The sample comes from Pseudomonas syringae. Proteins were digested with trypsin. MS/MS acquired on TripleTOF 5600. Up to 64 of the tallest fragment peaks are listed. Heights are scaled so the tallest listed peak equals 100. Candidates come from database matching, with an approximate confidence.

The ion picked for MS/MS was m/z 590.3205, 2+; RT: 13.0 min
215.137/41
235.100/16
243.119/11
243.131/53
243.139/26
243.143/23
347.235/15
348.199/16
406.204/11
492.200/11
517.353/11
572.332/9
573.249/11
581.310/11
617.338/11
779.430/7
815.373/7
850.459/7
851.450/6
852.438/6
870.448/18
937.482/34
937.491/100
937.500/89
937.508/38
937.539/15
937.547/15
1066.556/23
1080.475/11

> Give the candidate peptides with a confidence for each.
LESADFAVLSK
Confidence: 99%

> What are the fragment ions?
a2 215.137
b2 243.131
y3 347.235
prec-H2O++ 581.310
y7 779.430
y8 850.459
y9 937.500
y10 1066.556